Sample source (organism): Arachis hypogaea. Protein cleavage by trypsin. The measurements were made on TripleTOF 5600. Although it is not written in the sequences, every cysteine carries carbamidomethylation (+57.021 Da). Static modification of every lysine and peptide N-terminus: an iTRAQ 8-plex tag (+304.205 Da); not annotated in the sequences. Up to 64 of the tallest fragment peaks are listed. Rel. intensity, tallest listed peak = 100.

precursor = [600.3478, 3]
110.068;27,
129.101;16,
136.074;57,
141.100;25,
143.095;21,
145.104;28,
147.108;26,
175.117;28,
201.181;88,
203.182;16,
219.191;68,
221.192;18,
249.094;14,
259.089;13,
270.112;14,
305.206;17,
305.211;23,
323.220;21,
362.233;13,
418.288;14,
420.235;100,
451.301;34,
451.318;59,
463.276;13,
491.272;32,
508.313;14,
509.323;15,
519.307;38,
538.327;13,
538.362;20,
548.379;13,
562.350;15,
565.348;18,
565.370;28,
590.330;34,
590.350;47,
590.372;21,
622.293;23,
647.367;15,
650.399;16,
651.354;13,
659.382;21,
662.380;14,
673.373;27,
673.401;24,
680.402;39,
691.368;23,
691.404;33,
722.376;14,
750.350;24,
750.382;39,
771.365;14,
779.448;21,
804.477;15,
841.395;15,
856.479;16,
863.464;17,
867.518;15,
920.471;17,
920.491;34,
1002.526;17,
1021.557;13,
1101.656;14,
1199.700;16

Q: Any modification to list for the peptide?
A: Negative.

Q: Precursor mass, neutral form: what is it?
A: 1798.022 Da, from (m/z − 1.00728) × 3.

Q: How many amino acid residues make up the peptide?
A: A total of 11 residues.

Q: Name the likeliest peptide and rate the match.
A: DAVTIESLQSK
Posterior probability: 0.98

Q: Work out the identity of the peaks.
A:
305.211  whole tag
420.235  b1
451.318  y1
463.276  a2
491.272  b2
562.350  a3
590.350  b3
673.373  b4-H2O
691.404  b4
804.477  b5
1002.526  b7-H2O

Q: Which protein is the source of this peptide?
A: 60S ribosomal protein L27 (Ahy_B09g095113, A0A444XD14), residues 93 to 103.

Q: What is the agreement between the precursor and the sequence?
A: The theoretical m/z is 600.3505, which gives an error of -4.5 ppm.